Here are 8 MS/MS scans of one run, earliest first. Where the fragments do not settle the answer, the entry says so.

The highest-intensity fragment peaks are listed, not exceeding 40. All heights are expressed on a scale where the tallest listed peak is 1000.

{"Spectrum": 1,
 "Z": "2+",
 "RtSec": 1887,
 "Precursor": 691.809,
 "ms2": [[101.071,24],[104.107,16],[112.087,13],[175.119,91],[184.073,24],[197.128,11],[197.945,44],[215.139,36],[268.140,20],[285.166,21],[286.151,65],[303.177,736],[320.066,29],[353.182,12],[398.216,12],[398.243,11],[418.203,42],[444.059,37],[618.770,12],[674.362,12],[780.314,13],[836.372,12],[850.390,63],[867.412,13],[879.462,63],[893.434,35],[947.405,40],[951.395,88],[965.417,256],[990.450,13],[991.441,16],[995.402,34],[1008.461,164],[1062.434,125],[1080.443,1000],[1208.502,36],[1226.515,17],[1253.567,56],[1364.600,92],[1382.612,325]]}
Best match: ELQSQLEDDQR + a sodium ion in place of a proton (+21.982 Da) (site open)
Assignment confidence: good
Assignments: 101.071 is immonium Q | 112.087 is immonium R-NH3 | 175.119 is y1 | 215.139 is a2 | 285.166 is y2-H2O | 286.151 is y2-NH3 | 303.177 is y2 | 353.182 is b3-H2O | 418.203 is y3 | 618.770 is y10-NH3++ | 780.314 is y6-NH3 | 850.390 is b7 | 947.405 is b8-H2O | 965.417 is b8 | 995.402 is y8-NH3 | 1062.434 is b9-H2O | 1080.443 is b9 | 1208.502 is b10 | 1253.567 is y10 | 1382.612 is precursor

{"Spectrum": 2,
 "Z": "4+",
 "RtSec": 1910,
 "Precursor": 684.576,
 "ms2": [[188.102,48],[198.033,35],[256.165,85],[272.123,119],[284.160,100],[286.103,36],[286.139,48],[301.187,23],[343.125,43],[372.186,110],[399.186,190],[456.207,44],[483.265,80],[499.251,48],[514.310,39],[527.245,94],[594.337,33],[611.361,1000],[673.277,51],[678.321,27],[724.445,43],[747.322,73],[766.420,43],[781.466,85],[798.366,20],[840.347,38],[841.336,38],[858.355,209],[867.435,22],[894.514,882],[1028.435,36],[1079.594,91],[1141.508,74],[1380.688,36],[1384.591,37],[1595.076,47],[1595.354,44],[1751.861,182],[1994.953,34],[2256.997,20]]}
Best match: no confident match

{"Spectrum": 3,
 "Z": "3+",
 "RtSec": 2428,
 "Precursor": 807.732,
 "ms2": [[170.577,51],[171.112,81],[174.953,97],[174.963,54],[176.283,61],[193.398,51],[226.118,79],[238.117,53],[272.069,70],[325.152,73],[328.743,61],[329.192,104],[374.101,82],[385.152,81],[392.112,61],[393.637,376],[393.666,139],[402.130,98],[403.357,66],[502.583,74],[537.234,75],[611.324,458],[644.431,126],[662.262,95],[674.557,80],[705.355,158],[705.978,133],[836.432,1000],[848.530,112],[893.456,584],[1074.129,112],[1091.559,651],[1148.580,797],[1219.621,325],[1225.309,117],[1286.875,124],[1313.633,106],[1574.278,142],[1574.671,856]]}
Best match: GPP(ox)GPP(ox)GLSGPQGAAGPTGPQGPQGPR
Assignment confidence: speculative
Assignments: 171.112 is GL internal | 226.118 is PQ internal | 325.152 is b4 | 329.192 is y3 | 611.324 is y6 | 705.355 is b8 | 836.432 is y8 | 893.456 is y9 | 1091.559 is y11 | 1148.580 is y12 | 1219.621 is y13

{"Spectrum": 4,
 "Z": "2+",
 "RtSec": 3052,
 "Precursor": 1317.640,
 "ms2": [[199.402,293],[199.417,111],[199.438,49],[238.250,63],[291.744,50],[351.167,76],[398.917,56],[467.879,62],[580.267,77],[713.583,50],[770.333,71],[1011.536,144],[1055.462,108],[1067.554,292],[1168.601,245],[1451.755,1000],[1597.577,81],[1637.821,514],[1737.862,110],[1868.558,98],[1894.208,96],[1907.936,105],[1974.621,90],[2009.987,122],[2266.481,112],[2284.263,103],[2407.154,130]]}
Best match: GAP(ox)GPTGATGDVGEP(ox)GLTGPP(ox)GLNGNIGR
Assignment confidence: speculative
Assignments: 1067.554 is y11 | 1168.601 is y12 | 1451.755 is y15 | 1637.821 is y17 | 2009.987 is y21

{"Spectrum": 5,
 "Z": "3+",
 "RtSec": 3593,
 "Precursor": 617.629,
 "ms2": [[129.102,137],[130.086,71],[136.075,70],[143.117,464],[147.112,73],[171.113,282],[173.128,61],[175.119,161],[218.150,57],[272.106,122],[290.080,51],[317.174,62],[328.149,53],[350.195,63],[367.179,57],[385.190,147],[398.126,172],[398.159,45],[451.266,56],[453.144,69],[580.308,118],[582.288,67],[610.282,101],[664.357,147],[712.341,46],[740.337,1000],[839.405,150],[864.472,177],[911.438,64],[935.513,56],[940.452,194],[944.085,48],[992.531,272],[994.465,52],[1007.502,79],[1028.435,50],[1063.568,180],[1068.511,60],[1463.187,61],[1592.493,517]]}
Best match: C(pyrocam)KIPETAQTVC(cam)EYIR
Assignment confidence: fair
Assignments: 136.075 is immonium Y | 175.119 is y1 | 272.106 is b2 | 290.080 is C(cam)E internal | 328.149 is PET internal | 367.179 is b3-H2O | 385.190 is b3 | 451.266 is y3 | 453.144 is C(cam)EY internal | 580.308 is y4 | 740.337 is y5 | 839.405 is y6 | 940.452 is y7 | 994.465 is b9-H2O | 1068.511 is y8

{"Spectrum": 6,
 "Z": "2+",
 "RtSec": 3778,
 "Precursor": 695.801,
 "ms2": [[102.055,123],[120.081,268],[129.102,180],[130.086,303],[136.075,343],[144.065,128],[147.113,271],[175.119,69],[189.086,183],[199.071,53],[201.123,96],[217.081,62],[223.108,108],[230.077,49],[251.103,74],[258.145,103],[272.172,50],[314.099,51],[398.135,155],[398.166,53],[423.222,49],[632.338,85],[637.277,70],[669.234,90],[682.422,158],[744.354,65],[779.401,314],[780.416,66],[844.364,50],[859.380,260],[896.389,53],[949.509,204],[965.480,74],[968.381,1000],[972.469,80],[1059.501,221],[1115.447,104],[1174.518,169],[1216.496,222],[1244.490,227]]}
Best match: DTDSLDLADFEK with a sodium ion in place of a proton (+21.982 Da) (unlocalised)
Assignment confidence: good
Assignments: 102.055 is immonium E | 120.081 is immonium F | 129.102 is y1-H2O | 130.086 is y1-NH3 | 147.113 is y1 | 189.086 is a2 | 199.071 is b2-H2O | 201.123 is SL internal | 217.081 is b2 | 258.145 is y2-H2O | 314.099 is b3-H2O | 423.222 is y3 | 744.354 is y6 | 859.380 is y7 | 968.381 is b9 | 972.469 is y8 | 1059.501 is y9 | 1115.447 is b10 | 1174.518 is y10 | 1216.496 is a11 | 1244.490 is b11

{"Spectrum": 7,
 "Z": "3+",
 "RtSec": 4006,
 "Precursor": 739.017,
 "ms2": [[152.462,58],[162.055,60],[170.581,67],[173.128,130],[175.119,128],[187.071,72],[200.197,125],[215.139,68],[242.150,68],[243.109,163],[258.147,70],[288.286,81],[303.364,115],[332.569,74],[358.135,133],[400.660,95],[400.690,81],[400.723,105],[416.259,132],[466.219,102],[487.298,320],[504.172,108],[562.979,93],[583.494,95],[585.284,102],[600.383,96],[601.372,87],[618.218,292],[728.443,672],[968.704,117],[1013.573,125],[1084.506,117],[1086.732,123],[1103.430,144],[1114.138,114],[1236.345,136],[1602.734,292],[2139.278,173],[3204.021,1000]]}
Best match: (cam)-NADMEPVMQEDAVQIAAVAR
Assignment confidence: tentative
Assignments: 175.119 is y1 | 242.150 is AAV internal | 243.109 is b2 | 358.135 is b3 | 416.259 is y4 | 487.298 is y5 | 504.172 is MQED internal | 600.383 is y6 | 618.218 is b5 | 728.443 is y7 | 1013.573 is y10

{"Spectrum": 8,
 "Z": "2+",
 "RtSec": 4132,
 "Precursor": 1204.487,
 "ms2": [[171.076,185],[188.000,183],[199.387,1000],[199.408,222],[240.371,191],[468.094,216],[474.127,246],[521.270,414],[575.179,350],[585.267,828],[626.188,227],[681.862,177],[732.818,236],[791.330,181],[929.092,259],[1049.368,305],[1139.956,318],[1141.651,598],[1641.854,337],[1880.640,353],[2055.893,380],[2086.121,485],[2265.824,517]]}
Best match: C(cam)DTN(-nh3)TSWNSSSTDGDLVGSFM(ox)K
Assignment confidence: speculative
Other possibilities: C(cam)DTNTSWN(-nh3)SSSTDGDLVGSFM(ox)K [speculative]
Assignments under the best match: 474.127 is b4 | 521.270 is y5-CH4SO | 575.179 is b5 | 585.267 is y5 | 1049.368 is b9

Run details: Species of origin: Schistosoma mansoni. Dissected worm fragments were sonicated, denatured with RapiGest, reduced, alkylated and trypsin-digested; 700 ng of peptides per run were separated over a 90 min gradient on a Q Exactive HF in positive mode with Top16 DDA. The sample: material: esophageal fragment of adult worm; time: adult, 45 days after mouse infection. Proteins were cut into peptides with trypsin. Acquired on Q Exactive HF.